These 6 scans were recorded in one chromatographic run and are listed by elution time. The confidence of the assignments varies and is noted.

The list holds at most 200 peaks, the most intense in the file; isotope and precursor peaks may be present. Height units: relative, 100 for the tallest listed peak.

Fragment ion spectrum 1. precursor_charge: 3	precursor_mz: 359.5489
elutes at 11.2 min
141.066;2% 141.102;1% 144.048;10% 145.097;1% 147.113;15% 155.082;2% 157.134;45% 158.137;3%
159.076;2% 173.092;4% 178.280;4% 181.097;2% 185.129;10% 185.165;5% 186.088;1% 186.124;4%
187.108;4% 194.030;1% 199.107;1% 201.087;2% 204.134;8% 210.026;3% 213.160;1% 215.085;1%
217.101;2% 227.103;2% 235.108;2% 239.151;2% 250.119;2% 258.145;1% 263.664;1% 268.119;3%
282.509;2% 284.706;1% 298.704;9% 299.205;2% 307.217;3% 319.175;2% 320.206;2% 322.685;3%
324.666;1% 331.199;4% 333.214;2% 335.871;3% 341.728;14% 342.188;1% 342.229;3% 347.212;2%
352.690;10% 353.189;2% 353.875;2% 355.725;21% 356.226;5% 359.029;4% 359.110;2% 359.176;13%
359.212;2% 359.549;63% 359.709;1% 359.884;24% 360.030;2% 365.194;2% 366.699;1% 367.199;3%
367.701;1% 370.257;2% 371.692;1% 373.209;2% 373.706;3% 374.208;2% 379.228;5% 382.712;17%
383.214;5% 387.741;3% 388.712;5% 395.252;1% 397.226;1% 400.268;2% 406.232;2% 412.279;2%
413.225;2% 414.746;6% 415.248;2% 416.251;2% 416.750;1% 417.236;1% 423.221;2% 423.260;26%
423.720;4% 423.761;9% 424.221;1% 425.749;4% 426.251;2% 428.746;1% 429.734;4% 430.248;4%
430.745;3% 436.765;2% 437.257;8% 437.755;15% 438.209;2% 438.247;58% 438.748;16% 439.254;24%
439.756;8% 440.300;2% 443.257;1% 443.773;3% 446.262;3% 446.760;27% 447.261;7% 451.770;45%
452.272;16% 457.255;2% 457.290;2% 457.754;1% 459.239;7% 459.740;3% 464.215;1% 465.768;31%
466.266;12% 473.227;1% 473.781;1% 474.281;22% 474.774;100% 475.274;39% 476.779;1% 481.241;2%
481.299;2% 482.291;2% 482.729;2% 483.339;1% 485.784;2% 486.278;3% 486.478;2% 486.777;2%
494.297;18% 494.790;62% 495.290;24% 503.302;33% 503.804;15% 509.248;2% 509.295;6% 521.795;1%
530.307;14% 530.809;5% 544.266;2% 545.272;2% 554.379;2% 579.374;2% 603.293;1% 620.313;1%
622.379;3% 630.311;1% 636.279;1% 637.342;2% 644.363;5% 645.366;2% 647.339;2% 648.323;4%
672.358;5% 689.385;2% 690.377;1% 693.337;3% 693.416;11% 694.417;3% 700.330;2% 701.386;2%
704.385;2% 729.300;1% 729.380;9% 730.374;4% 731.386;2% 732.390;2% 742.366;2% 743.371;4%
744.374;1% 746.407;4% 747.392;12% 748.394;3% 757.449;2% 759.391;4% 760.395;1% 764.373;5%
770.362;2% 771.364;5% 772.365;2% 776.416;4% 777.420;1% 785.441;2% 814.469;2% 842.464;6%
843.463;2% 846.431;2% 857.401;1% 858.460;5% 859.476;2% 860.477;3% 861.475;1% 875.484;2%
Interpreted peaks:
147.11 → y1
204.13 → y2
367.20 → y3
481.24 → y4
637.34 → y5
319.18 → y5^2+
397.23 → y6^2+
446.76 → y7^2+
503.30 → y8^2+
335.87 → y8^3+
185.13 → b2
440.30 → b4
298.70 → b5^2+
355.73 → b6^2+
437.26 → b7^2+
465.77 → b8^2+
186.12 → y2-H2O
187.11 → y2-NH3
464.22 → y4-NH3
620.31 → y5-NH3
776.42 → y6-NH3
388.71 → y6-NH3^2+
875.48 → y7-NH3
438.25 → y7-NH3^2+
494.79 → y8-NH3^2+
579.37 → b5-NH3
693.42 → b6-NH3
347.21 → b6-NH3^2+
428.75 → b7-NH3^2+
457.26 → b8-NH3^2+
157.13 → a2
353.88 → precursor-NH3^3+
359.55 → precursor^3+
185.17 → int(LV-CO)
213.16 → int(LV)
412.28 → int(VRR)
158.14 → a2 M+1
299.21 → b5^2+ M+1
356.23 → b6^2+ M+1
359.88 → precursor^3+ M+1
438.75 → y7-NH3^2+ M+1
447.26 → y7^2+ M+1
457.75 → b8-NH3^2+ M+1
466.27 → b8^2+ M+1
495.29 → y8-NH3^2+ M+1
503.80 → y8^2+ M+1
694.42 → b6-NH3 M+1
777.42 → y6-NH3 M+1
ID: ALVRRNYGK (0.99)

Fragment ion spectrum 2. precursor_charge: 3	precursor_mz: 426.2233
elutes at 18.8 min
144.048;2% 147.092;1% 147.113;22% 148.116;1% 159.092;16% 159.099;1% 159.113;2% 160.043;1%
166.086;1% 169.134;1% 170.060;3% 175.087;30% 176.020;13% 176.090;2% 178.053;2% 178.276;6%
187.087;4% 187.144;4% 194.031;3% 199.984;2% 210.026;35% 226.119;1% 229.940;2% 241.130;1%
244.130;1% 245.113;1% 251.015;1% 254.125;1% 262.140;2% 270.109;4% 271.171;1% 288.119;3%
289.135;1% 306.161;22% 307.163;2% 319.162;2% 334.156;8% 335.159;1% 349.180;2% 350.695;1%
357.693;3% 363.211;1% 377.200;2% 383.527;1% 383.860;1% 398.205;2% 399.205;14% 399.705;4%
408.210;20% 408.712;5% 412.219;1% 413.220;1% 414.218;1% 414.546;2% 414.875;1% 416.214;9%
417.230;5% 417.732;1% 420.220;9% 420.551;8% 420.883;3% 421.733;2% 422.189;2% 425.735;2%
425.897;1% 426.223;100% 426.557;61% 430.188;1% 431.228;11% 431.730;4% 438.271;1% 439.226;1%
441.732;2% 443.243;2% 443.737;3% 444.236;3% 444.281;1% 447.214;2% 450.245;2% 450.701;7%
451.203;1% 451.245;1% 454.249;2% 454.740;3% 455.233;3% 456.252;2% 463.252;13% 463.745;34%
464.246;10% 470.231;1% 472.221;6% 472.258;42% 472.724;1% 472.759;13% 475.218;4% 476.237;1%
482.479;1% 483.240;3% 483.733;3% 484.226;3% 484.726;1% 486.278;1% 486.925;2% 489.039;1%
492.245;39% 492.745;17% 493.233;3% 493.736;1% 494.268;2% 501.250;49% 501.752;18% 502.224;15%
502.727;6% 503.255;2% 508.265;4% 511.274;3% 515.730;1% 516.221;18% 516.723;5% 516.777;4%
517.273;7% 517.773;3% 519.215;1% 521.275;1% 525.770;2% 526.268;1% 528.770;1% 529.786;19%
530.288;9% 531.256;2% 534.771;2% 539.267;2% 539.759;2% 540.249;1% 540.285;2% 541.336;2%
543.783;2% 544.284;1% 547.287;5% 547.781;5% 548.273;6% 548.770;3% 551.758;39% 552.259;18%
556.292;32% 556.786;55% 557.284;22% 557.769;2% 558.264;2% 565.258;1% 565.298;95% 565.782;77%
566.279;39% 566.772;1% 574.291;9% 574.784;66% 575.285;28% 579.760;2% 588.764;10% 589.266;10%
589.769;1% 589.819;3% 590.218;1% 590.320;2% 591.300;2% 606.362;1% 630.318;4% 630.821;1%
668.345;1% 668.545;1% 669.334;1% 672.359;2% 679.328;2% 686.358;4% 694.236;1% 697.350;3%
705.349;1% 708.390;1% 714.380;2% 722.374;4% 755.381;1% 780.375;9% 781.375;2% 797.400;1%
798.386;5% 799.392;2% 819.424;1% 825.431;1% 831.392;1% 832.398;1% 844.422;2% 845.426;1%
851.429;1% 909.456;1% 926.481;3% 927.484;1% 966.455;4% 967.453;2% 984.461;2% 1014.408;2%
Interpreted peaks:
147.11 → y1
262.14 → y2
319.16 → y3
416.21 → y4
686.36 → y6
421.73 → y7^2+
472.26 → y8^2+
565.30 → y9^2+
377.20 → y9^3+
334.16 → b2
591.30 → b4
705.35 → b5
431.23 → b6^2+
508.27 → b8^2+
565.78 → b9^2+
244.13 → y2-H2O
245.11 → y2-NH3
398.21 → y4-H2O
668.35 → y6-H2O
669.33 → y6-NH3
825.43 → y7-NH3
413.22 → y7-NH3^2+
926.48 → y8-NH3
463.25 → y8-H2O^2+
463.75 → y8-NH3^2+
556.29 → y9-H2O^2+
556.79 → y9-NH3^2+
844.42 → b6-NH3
306.16 → a2
420.22 → precursor-H2O^3+
426.22 → precursor^3+
270.11 → int(PGD)
444.24 → int(WTR)
159.09 → imm. W
148.12 → y1 M+1
307.16 → a2 M+1
335.16 → b2 M+1
420.55 → precursor-H2O^3+ M+1
420.88 → precursor-H2O^3+ M+2
426.56 → precursor^3+ M+1
431.73 → b6^2+ M+1
464.25 → y8-NH3^2+ M+1
472.76 → y8^2+ M+1
557.28 → y9-NH3^2+ M+1
566.28 → b9^2+ M+1
845.43 → b6-NH3 M+1
927.48 → y8-NH3 M+1
ID: FWTRNRPGDK (0.99)

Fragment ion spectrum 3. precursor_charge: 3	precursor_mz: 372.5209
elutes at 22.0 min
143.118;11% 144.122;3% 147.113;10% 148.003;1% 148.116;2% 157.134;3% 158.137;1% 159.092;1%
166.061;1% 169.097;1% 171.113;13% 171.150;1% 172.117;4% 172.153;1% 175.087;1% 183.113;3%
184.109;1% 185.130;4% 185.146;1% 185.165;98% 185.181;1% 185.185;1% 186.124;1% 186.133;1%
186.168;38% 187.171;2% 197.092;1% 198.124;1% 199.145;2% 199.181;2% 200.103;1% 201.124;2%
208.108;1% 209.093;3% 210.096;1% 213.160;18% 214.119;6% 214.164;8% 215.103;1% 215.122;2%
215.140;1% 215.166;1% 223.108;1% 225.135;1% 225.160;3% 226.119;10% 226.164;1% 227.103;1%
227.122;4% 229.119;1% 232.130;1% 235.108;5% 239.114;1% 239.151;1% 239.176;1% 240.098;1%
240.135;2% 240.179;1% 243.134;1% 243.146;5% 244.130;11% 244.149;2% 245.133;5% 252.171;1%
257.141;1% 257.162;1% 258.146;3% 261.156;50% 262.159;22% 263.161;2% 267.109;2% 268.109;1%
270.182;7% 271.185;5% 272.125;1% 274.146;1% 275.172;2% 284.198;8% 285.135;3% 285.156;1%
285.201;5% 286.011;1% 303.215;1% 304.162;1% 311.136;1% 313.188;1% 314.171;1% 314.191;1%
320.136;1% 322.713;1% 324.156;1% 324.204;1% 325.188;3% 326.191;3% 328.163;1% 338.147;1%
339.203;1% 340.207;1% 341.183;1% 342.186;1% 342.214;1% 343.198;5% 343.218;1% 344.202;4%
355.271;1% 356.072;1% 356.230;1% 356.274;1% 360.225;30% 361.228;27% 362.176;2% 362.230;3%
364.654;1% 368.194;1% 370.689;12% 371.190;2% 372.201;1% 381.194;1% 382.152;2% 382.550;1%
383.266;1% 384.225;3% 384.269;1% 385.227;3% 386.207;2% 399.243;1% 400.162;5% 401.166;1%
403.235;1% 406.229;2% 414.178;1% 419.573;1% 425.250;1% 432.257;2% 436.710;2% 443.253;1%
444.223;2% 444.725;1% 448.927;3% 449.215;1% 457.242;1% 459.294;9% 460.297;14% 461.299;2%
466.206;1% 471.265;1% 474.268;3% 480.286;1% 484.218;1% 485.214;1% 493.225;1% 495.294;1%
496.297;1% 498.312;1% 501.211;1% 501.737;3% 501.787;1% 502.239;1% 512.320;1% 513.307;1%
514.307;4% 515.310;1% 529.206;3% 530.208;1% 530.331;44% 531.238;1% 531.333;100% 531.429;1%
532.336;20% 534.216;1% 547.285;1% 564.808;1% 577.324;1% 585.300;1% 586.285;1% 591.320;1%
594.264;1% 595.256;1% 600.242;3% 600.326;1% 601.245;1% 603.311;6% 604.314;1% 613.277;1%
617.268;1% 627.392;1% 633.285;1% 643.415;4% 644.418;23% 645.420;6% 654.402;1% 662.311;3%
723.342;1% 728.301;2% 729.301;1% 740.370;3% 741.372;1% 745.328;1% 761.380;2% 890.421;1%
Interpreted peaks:
147.11 → y1
275.17 → y2
403.24 → y3
474.27 → y4
603.31 → y5
740.37 → y6
370.69 → y6^2+
444.22 → y7^2+
501.74 → y8^2+
229.12 → b2
257.16 → y2-H2O
258.15 → y2-NH3
386.21 → y3-NH3
457.24 → y4-NH3
585.30 → y5-H2O
586.29 → y5-NH3
723.34 → y6-NH3
362.18 → y6-NH3^2+
493.23 → y8-NH3^2+
201.12 → a2
148.12 → y1 M+1
371.19 → y6^2+ M+1
444.73 → y7^2+ M+1
502.24 → y8^2+ M+1
604.31 → y5 M+1
741.37 → y6 M+1
ID: LDFHEAQQK (0.90)
Likely also present: VIAVVNK [z=2] - b2 213.16, y2 261.16, b3 284.20, y3 360.23, b4 383.27, y4 459.29, y5 530.33, y6 643.42

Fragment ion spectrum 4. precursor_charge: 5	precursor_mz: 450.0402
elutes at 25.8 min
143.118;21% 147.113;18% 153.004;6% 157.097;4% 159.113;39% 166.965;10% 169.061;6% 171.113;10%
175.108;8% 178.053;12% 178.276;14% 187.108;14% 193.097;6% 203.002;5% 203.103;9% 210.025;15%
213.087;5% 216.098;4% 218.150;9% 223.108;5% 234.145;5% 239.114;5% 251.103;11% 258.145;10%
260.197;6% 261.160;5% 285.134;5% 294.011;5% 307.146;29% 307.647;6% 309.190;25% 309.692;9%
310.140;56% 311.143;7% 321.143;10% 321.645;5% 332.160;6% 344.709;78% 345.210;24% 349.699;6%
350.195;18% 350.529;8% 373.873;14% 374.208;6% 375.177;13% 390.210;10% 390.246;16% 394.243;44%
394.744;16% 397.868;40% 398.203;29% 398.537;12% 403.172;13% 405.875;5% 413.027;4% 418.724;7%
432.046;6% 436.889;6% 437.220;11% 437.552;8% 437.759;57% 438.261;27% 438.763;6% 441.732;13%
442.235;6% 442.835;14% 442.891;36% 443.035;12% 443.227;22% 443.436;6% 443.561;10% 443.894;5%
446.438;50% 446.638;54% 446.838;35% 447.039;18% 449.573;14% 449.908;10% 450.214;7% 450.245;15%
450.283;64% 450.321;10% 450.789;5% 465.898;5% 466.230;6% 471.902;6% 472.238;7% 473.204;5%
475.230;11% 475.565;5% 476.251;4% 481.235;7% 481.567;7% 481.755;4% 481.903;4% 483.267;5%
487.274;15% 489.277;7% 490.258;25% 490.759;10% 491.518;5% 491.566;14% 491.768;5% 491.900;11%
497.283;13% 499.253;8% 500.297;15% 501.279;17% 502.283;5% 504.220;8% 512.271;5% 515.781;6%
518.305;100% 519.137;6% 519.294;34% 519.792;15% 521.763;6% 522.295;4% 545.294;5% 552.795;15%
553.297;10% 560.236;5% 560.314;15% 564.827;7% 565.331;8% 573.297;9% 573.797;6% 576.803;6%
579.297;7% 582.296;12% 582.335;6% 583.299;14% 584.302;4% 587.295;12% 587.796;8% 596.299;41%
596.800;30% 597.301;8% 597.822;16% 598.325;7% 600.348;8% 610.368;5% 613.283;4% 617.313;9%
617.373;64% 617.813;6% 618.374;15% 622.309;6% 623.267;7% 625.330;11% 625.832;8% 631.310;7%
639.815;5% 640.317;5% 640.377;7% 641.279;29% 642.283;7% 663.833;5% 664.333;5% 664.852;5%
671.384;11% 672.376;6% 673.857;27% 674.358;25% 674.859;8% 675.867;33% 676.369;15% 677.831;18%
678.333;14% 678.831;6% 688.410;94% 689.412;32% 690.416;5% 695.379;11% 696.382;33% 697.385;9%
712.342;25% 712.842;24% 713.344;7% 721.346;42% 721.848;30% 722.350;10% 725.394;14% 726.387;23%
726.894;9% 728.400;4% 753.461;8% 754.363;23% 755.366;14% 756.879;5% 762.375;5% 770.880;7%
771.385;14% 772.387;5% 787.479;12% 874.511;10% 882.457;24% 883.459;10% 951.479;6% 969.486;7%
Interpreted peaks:
147.11 → y1
234.15 → y2
390.25 → y3
518.31 → y4
617.37 → y5
309.19 → y5^2+
688.41 → y6
344.71 → y6^2+
787.48 → y7
394.24 → y7^2+
874.51 → y8
437.76 → y8^2+
519.29 → y9^2+
576.80 → y10^2+
625.33 → y11^2+
673.86 → y12^2+
500.30 → y4-H2O
501.28 → y4-NH3
600.35 → y5-NH3
671.38 → y6-NH3
664.85 → y12-H2O^2+
169.06 → b2-H2O
403.17 → b4-H2O
504.22 → b5-H2O
641.28 → b6-H2O
321.14 → b6-H2O^2+
754.36 → b7-H2O
882.46 → b8-H2O
441.73 → b8-H2O^2+
490.26 → b9-H2O^2+
596.30 → b11-H2O^2+
677.83 → b12-H2O^2+
721.35 → b13-H2O^2+
770.88 → b14-H2O^2+
446.44 → precursor-H2O^5+
446.64 → precursor-NH3^5+
143.12 → int(VA-CO)
159.11 → int(SV-CO)
171.11 → int(VA)
187.11 → int(SV)
213.09 → int(PD)
223.11 → int(YS-CO)
239.11 → int(HT)
251.10 → int(YS)
258.15 → int(SVA)
310.14 → int(PPD)
473.20 → int(PPDY)
560.24 → int(PPDYS)
309.69 → y5^2+ M+1
311.14 → int(PPD) M+1
321.65 → b6-H2O^2+ M+1
345.21 → y6^2+ M+1
394.74 → y7^2+ M+1
438.26 → y8^2+ M+1
438.76 → y8^2+ M+2
442.24 → b8-H2O^2+ M+1
446.84 → precursor-NH3^5+ M+1
447.04 → precursor-NH3^5+ M+2
490.76 → b9-H2O^2+ M+1
502.28 → y4-NH3 M+1
519.79 → y9^2+ M+1
596.80 → b11-H2O^2+ M+1
597.30 → b11-H2O^2+ M+2
618.37 → y5 M+1
625.83 → y11^2+ M+1
642.28 → b6-H2O M+1
674.36 → y12^2+ M+1
674.86 → y12^2+ M+2
678.33 → b12-H2O^2+ M+1
678.83 → b12-H2O^2+ M+2
689.41 → y6 M+1
690.42 → y6 M+2
721.85 → b13-H2O^2+ M+1
722.35 → b13-H2O^2+ M+2
755.37 → b7-H2O M+1
883.46 → b8-H2O M+1
ID: EGPHTHLKPPDYSVAVQRSK (0.99)

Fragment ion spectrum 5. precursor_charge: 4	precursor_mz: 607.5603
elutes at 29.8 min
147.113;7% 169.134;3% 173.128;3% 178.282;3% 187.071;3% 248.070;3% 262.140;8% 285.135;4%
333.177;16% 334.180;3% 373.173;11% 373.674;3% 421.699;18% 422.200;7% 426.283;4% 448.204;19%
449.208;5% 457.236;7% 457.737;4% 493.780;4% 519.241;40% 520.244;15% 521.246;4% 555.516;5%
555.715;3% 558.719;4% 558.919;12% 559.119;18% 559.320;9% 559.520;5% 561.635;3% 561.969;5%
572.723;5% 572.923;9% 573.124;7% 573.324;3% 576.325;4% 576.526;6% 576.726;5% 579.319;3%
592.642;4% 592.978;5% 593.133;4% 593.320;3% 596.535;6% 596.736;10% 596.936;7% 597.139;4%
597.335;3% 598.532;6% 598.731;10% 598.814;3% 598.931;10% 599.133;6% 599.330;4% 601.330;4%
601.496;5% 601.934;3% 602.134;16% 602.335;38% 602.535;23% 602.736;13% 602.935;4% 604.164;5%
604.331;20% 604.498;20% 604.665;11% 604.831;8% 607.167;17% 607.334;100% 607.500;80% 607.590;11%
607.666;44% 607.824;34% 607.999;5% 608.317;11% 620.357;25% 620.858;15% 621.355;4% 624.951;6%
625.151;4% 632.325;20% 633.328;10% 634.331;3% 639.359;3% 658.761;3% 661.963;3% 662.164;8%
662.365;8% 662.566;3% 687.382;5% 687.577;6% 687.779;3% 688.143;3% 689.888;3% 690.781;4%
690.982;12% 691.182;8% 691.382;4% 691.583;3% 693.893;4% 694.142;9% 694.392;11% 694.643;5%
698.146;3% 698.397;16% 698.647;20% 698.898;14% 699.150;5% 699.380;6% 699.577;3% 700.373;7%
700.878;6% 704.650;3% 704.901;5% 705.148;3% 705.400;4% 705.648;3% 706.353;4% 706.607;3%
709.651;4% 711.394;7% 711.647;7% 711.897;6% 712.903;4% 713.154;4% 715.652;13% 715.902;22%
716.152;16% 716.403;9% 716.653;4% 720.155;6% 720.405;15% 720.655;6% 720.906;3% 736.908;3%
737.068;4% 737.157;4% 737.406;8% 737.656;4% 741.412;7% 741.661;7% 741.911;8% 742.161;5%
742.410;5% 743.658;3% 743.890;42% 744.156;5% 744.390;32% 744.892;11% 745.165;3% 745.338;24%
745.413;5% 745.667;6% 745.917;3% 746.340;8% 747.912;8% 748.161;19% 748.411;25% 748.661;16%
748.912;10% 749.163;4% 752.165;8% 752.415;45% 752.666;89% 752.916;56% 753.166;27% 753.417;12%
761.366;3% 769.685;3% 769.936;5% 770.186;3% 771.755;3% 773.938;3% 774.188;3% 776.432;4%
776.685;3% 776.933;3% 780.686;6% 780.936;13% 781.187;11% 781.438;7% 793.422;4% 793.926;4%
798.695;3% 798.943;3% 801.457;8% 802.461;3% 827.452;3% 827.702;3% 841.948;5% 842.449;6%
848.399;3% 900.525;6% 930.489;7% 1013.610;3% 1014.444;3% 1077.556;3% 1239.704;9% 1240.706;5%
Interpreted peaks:
147.11 → y1
801.46 → y6
900.53 → y7
1013.61 → y8
1239.70 → y10
620.36 → y10^2+
700.37 → y11^2+
743.89 → y12^2+
793.42 → y13^2+
841.95 → y14^2+
561.64 → y14^3+
745.34 → b7
373.17 → b7^2+
421.70 → b8^2+
373.67 → b7^2+ M+1
422.20 → b8^2+ M+1
561.97 → y14^3+ M+1
620.86 → y10^2+ M+1
621.36 → y10^2+ M+2
700.88 → y11^2+ M+1
744.39 → y12^2+ M+1
744.89 → y12^2+ M+2
793.93 → y13^2+ M+1
802.46 → y6 M+1
842.45 → y14^2+ M+1
1240.71 → y10 M+1
ID: VAHHGENPVSC[Carbamidomethyl]PELVQQLREK (0.90)

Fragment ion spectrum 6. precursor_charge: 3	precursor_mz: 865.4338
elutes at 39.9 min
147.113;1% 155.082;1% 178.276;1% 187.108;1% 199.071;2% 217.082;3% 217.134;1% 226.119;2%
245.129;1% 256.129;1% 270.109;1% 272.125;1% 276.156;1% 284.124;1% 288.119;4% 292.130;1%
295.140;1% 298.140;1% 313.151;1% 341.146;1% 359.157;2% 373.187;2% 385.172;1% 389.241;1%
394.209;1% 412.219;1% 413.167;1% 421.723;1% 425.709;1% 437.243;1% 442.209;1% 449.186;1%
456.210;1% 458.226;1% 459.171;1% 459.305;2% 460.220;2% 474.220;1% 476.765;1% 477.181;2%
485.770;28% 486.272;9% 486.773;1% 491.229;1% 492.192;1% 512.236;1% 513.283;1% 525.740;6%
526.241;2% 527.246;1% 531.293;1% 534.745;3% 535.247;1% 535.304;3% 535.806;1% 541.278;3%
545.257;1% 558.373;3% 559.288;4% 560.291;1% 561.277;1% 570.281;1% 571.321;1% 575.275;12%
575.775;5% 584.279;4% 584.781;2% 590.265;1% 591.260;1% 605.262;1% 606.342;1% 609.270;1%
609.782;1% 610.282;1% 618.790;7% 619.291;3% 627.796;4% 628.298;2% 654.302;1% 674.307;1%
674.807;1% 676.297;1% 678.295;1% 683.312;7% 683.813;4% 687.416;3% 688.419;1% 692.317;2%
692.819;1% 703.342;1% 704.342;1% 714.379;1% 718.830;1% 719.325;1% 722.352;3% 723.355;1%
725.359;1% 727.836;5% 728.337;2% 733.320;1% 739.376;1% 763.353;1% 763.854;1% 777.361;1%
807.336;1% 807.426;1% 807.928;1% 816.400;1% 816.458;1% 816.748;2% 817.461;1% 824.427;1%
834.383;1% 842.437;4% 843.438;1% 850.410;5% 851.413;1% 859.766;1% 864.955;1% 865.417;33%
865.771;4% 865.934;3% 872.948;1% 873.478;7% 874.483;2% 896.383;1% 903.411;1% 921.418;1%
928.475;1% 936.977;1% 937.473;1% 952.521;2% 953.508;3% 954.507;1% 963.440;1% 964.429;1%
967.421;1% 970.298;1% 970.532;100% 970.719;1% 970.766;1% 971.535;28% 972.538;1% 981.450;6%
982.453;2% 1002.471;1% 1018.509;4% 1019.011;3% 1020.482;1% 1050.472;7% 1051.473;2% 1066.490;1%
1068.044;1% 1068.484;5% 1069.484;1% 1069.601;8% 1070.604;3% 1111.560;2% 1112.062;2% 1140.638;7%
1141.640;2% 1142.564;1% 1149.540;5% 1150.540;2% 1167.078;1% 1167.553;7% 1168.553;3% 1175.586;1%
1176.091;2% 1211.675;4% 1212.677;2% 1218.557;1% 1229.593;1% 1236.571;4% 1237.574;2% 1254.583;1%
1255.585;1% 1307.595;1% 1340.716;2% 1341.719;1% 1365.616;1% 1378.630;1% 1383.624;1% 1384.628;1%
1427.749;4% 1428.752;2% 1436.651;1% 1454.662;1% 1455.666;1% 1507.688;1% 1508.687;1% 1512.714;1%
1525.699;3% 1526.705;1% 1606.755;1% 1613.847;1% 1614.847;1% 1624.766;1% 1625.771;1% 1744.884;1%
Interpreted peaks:
147.11 → y1
459.31 → y4
558.37 → y5
687.42 → y6
816.46 → y7
873.48 → y8
437.24 → y8^2+
970.53 → y9
485.77 → y9^2+
1069.60 → y10
535.30 → y10^2+
1140.64 → y11
1211.68 → y12
606.34 → y12^2+
1340.72 → y13
1427.75 → y14
714.38 → y14^2+
1613.85 → y16
807.43 → y16^2+
1744.88 → y17
872.95 → y17^2+
936.98 → y18^2+
1018.51 → y19^2+
1068.04 → y20^2+
1111.56 → y21^2+
1175.59 → y22^2+
245.13 → b2
373.19 → b3
460.22 → b4
559.29 → b5
722.35 → b6
850.41 → b7
981.45 → b8
1068.48 → b9
1167.55 → b10
1254.58 → b11
1383.62 → b12
1454.66 → b13
1525.70 → b14
1624.77 → b15
952.52 → y9-H2O
953.51 → y9-NH3
476.77 → y9-H2O^2+
1167.08 → y22-NH3^2+
442.21 → b4-H2O
541.28 → b5-H2O
963.44 → b8-H2O
964.43 → b8-NH3
1050.47 → b9-H2O
1149.54 → b10-H2O
1236.57 → b11-H2O
1365.62 → b12-H2O
1436.65 → b13-H2O
1507.69 → b14-H2O
1606.76 → b15-H2O
217.13 → a2
531.29 → a5
859.77 → precursor-NH3^3+
155.08 → int(PG)
187.11 → int(SV)
199.07 → int(SE-H2O)
217.08 → int(SE)
270.11 → int(SEA-H2O)
272.13 → int(EAA)
284.12 → int(PGE)
288.12 → int(SEA)
292.13 → int(YQ)
359.16 → int(SEAA)
413.17 → int(PGEE)
512.24 → int(PGEEV)
486.27 → y9^2+ M+1
486.77 → y9^2+ M+2
535.81 → y10^2+ M+1
560.29 → b5 M+1
688.42 → y6 M+1
723.36 → b6 M+1
807.93 → y16^2+ M+1
817.46 → y7 M+1
851.41 → b7 M+1
874.48 → y8 M+1
937.47 → y18^2+ M+1
954.51 → y9-NH3 M+1
971.54 → y9 M+1
972.54 → y9 M+2
982.45 → b8 M+1
1019.01 → y19^2+ M+1
1051.47 → b9-H2O M+1
1069.48 → b9 M+1
1070.60 → y10 M+1
1112.06 → y21^2+ M+1
1141.64 → y11 M+1
1150.54 → b10-H2O M+1
1168.55 → b10 M+1
1176.09 → y22^2+ M+1
1212.68 → y12 M+1
1237.57 → b11-H2O M+1
1255.59 → b11 M+1
1341.72 → y13 M+1
1384.63 → b12 M+1
1428.75 → y14 M+1
1455.67 → b13 M+1
1508.69 → b14-H2O M+1
1526.71 → b14 M+1
1614.85 → y16 M+1
1625.77 → b15 M+1
ID: PFQSVYQMSVSEAAVPGEEVGRVK (0.55); or FPQSVYQMSVSEAAVPGEEVGRVK (0.20)
These differ by one swap of neighbours.

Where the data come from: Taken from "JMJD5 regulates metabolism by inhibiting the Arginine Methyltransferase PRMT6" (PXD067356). The study's record names Homo sapiens and Mus musculus. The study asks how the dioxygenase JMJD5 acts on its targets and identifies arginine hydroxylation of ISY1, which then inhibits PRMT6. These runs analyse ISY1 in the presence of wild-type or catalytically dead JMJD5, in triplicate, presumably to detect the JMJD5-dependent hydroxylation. Sample conditions: genotype: JMJD5 wild type. Protease for the digest: trypsin. The spectra come from Orbitrap Fusion Lumos, and fragmentation was by HCD.